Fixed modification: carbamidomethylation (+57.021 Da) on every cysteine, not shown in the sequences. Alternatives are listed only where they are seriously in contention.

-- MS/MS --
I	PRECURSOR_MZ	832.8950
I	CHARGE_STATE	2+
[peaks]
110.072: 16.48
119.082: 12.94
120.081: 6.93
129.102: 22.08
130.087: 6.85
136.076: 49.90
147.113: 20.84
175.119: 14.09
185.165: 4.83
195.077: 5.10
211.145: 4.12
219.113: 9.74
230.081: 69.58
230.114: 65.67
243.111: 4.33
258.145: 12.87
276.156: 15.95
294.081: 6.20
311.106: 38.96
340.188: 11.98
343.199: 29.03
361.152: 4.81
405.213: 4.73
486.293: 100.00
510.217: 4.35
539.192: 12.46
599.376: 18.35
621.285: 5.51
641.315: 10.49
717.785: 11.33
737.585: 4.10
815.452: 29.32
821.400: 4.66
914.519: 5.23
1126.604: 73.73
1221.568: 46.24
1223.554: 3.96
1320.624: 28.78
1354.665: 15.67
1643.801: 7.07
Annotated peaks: 147.113 = y(1) +K; 276.156 = y(2) +E; 486.293 = y(4) +PI; 599.376 = y(5) +L; 815.452 = y(7) +SE; 914.519 = y(8) +V; 1126.604 = y(10) +PD; 311.106 = b(2) +YM(+15.99); 539.192 = b(4) +NN; 129.102 = y(1)-18; 130.087 = y(1)-17; 258.145 = y(2)-18; 361.152 = b(3)-64; 211.145 = internal LP; 340.188 = internal ELP; 641.315 = internal PDVSEL; 136.076 = Imm-Y
Shortlist:
  YM(+15.99)NNPDVSELPIEK	very high
Mods: oxidation on M2; Calculated mass: 1663.7763 Da; Error: -0.5 ppm; Cleavages seen: 8 of 13; Source protein: U-box domain-containing protein (Tb03.25B21.20, Q57XK6); Protein positions: 60-73; Observed mass: 1663.775 Da; Stretches of unproven order: Y1-M2, P5-D6, S8-E9, P11-I12

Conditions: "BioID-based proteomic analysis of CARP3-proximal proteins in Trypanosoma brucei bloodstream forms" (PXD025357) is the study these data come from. Material from Trypanosoma brucei was analysed. The study asks which proteins lie close to the flagellar tip protein CARP3, which is needed for social motility and tsetse fly salivary gland colonization in Trypanosoma brucei. Experimental condition: material: cells; time: bloodstream form. Proteins were subjected to digestion with trypsin. Source instrument: Q Exactive. Charge deconvolution was applied to those fragments whose charge was readable.